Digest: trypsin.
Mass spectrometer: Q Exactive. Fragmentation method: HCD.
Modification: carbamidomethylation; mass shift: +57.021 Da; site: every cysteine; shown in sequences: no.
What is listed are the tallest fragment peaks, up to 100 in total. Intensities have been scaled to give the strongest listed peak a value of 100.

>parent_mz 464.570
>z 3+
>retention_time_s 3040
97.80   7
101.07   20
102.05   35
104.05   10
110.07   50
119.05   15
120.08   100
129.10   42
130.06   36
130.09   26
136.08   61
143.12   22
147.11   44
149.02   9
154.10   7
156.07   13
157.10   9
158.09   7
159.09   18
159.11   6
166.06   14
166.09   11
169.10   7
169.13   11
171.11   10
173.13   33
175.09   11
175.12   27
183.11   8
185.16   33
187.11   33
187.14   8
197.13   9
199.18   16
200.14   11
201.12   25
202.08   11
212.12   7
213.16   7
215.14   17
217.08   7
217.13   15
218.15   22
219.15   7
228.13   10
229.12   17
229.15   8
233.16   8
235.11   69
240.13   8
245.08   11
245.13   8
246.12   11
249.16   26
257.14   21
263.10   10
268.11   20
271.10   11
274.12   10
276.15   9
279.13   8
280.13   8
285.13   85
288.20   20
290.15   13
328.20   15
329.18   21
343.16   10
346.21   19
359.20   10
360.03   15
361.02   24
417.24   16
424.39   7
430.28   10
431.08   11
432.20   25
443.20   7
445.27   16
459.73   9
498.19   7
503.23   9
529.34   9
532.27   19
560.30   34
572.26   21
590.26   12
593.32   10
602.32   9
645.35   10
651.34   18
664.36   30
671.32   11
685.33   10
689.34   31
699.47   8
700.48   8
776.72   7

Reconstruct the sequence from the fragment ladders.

Precursor m/z = 464.570, charge = 3+, neutral mass = 1390.688 Da.

y fragments, read from the C-terminus, starting with one water and one proton (19.018):
y1 147.11: +128.09 = K
y2 218.15: +71.04 = A
y3 346.21: +128.06 = Q
y4 445.27: +99.06 = V
y5 560.30: +115.03 = D
y6 689.34: +129.04 = E
The last y ion falls 702.36 short of MH+, which corresponds to residues not identified by this step

Take a proton (1.007) as the start and read the b series from the N-terminus:
b2 285.13: +284.12 = a gap that could be F + H
b3 432.20: +147.07 = F
b4 503.23: +71.03 = A
b5 590.26: +87.03 = S

Given the precursor mass, the b ion at 590.26 and the y ion at 689.34 break bonds that are 113.10 apart: L/I

From these steps alone: <284.12>FASLEDVQAK. L stands for leucine or isoleucine, which have the same mass.

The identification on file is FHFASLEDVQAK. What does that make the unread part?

284.12 Da is FH, whose residues add up to 284.127.
Peptide mass: 1390.688 Da (calculated).

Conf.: 99%
Labelled peaks:
120.08  imm F
285.13  b2
110.07  imm H
147.11  y1
129.10  y1-18
102.05  imm E
560.30  y5
689.34  y6
130.09  y1-17
432.20  b3
201.12  y2-17
218.15  y2
257.14  a2
572.26  b5-18
329.18  y3-17
101.07  imm Q
346.21  y3
445.27  y4
328.20  y3-18
590.26  b5
200.14  y2-18
671.32  y6-18
343.16  internal-DVQ
685.33  b6-18
503.23  b4
443.20  internal-HFAS